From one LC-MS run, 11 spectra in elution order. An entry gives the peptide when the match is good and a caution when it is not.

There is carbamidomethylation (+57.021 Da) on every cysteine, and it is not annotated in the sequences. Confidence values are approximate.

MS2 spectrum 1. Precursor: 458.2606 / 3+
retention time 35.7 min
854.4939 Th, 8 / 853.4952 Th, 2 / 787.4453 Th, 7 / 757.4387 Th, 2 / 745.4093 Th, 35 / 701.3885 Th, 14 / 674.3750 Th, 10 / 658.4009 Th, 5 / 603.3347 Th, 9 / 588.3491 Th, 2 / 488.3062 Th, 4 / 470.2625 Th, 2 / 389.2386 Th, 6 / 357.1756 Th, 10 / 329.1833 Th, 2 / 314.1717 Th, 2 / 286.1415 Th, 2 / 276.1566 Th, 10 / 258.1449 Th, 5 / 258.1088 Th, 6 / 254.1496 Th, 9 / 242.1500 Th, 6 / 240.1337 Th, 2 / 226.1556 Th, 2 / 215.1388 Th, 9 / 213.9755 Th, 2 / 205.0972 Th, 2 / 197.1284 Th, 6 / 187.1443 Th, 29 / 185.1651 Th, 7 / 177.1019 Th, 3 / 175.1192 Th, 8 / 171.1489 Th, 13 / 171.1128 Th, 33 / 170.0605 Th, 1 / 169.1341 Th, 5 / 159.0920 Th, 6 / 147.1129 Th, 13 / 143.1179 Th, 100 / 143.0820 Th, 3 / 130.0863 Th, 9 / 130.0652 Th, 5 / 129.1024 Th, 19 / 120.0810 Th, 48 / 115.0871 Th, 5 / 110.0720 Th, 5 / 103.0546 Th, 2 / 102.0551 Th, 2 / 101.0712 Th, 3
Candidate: no peptide assigned

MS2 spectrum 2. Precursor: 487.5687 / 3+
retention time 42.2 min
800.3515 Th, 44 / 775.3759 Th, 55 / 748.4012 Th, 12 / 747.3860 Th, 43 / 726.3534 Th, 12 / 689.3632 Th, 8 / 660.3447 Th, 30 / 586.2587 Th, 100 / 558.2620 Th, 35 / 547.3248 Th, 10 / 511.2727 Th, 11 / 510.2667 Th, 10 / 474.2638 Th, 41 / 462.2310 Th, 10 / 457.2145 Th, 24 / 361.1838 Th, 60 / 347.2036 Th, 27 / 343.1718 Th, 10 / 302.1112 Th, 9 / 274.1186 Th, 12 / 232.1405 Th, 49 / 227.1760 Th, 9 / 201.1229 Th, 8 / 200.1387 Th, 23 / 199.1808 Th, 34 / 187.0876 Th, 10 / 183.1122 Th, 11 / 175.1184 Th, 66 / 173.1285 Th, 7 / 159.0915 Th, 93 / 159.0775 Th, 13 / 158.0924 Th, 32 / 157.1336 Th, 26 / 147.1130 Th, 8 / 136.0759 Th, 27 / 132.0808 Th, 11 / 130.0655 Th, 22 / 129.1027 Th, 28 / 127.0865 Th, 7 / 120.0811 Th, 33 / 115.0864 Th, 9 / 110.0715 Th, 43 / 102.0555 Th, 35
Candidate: not identified
Seems to contain ions of: RGENEVDWIEGR (3+), giving y1 175.1184, y2 232.1405, b3 343.1718, y3 361.1838, b4 457.2145, y4 474.2638, b5 586.2587, y5 660.3447, y6 775.3759, b7 800.3515

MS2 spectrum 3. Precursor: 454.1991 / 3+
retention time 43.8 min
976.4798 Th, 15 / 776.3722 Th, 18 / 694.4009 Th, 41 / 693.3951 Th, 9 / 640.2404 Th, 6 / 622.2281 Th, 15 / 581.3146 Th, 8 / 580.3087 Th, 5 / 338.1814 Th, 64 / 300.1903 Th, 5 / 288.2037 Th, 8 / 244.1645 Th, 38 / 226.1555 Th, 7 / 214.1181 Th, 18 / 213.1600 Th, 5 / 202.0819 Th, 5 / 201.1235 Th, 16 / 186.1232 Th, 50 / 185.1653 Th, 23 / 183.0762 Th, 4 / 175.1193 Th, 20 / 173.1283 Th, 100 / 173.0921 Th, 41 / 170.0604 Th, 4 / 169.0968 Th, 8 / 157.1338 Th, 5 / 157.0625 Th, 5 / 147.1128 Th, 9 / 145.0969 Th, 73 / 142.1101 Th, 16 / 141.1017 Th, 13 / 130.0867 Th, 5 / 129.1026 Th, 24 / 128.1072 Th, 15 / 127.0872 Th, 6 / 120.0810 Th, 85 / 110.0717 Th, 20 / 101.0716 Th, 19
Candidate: no peptide assigned

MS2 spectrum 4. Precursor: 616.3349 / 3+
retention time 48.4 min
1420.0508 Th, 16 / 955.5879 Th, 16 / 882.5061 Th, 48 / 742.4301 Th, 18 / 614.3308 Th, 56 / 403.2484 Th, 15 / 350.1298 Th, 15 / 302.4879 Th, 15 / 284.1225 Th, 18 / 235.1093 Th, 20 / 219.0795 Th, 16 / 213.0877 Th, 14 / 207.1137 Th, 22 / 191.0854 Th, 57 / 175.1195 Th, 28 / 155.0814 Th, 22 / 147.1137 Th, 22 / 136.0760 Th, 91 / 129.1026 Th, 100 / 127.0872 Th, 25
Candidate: unassigned

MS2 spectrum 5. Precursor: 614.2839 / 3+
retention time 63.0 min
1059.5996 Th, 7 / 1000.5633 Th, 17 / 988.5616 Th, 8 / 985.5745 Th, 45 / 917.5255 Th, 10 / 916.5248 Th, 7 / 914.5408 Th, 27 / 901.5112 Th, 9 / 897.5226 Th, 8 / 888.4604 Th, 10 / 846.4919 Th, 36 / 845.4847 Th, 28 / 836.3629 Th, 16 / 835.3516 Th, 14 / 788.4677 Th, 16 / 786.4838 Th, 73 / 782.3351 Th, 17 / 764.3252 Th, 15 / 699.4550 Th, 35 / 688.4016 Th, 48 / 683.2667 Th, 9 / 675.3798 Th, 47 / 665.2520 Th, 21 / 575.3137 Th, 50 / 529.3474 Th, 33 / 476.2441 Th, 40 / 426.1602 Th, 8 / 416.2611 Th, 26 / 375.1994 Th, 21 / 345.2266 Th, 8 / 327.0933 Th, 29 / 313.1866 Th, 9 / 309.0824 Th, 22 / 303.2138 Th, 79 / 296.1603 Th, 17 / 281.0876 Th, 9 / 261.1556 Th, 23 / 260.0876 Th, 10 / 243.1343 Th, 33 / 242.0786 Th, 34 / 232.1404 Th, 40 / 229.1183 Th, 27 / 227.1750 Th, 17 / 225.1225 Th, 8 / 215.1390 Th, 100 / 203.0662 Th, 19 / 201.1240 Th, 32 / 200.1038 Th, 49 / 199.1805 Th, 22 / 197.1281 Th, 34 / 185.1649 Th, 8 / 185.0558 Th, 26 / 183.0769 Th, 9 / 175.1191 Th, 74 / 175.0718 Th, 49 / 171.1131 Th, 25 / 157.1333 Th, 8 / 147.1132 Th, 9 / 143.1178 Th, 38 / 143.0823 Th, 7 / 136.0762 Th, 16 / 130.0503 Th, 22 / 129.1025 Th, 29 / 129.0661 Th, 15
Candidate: unknown
Seems to contain ions of: EIAQSGLLAIGR (2+), giving y1 175.1191, y2 232.1404, b2 243.1343, y3 345.2266, y4 416.2611, y5 529.3474, y7 699.4550, y8 786.4838, y9 914.5408, y10 985.5745

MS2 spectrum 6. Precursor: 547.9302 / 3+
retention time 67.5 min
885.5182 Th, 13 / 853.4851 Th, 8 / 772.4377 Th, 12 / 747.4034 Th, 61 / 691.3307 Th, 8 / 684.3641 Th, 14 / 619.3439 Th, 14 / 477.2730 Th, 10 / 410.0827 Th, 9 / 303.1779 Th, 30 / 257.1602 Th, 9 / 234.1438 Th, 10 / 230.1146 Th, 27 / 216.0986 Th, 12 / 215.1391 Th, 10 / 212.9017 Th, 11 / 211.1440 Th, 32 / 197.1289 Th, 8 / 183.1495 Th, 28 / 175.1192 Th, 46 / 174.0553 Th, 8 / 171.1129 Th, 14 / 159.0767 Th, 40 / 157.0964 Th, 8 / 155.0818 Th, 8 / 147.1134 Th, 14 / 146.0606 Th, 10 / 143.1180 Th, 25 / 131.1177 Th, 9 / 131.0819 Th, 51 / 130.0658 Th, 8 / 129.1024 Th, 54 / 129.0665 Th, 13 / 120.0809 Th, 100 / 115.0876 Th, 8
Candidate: none found

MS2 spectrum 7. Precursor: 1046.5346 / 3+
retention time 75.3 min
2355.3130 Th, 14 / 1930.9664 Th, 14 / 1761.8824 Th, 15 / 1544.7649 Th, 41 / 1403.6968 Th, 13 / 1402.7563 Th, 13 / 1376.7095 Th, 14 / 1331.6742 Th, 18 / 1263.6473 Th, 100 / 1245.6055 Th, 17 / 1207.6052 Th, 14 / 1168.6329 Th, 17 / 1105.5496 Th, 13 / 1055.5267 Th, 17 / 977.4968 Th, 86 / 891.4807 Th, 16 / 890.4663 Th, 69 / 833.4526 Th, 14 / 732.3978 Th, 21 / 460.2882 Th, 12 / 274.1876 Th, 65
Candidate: none found

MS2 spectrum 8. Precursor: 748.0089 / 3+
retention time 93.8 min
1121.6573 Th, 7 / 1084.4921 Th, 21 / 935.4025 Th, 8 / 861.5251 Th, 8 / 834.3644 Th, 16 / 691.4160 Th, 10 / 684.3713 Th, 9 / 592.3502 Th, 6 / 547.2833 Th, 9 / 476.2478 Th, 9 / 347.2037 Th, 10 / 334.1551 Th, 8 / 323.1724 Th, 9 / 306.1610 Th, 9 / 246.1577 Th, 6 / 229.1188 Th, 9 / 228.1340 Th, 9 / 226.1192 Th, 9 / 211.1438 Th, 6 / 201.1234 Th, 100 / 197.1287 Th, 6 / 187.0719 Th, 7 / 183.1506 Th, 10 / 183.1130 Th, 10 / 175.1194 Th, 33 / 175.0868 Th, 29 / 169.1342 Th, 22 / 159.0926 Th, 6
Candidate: no peptide assigned

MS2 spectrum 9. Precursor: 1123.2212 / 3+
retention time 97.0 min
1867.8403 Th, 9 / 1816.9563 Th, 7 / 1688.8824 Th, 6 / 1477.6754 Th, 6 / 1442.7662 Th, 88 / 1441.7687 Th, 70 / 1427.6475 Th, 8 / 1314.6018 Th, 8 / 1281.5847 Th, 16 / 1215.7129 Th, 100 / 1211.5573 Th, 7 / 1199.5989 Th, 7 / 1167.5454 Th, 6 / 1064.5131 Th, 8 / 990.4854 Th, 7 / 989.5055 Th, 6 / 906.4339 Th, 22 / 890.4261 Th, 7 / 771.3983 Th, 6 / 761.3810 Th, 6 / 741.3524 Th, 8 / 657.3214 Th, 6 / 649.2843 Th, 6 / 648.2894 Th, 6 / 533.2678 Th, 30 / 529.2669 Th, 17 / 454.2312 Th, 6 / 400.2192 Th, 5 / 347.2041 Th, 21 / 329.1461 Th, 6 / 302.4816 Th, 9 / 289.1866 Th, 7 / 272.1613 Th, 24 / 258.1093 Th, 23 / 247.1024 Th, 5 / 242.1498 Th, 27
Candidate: no reliable match

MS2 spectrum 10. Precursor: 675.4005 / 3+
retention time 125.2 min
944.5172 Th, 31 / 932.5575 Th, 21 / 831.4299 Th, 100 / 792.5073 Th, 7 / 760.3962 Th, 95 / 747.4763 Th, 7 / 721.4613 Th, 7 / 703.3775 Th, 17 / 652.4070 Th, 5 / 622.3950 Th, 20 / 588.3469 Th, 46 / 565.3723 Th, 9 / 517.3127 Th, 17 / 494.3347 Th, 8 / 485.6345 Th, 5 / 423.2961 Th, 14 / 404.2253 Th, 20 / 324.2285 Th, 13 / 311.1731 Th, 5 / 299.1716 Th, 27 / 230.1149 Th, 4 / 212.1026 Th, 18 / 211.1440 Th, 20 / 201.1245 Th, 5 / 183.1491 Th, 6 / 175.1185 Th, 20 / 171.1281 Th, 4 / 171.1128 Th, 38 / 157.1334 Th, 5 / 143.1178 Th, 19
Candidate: no peptide assigned

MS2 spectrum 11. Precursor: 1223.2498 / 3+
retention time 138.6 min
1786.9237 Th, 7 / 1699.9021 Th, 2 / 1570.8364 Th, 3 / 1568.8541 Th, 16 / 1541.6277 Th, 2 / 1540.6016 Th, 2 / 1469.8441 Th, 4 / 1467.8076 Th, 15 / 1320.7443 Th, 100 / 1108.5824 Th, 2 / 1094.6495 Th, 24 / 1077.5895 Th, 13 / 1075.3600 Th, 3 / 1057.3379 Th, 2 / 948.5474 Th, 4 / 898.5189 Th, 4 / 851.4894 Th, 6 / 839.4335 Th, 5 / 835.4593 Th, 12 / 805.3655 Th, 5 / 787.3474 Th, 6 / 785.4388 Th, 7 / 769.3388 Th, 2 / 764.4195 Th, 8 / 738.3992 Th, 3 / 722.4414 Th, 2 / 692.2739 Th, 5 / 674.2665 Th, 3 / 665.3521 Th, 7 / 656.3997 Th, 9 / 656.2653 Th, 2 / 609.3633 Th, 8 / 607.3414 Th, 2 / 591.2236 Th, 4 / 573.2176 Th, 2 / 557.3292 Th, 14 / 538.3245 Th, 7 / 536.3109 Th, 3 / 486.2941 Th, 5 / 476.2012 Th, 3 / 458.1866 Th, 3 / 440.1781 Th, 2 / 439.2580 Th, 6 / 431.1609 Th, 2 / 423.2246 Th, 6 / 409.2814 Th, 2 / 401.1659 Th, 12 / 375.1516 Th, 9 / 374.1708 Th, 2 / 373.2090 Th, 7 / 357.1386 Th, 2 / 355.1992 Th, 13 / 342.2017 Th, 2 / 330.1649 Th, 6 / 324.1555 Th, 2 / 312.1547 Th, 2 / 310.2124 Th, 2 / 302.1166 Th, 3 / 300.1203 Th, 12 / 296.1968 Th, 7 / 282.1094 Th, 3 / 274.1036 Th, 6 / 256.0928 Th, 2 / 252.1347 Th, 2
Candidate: no peptide assigned

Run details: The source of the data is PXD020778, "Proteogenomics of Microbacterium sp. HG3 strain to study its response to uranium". Source species: Microbacterium sp. Recorded for this sample: strain: HG3. Digest: trypsin. Run on Q Exactive HF.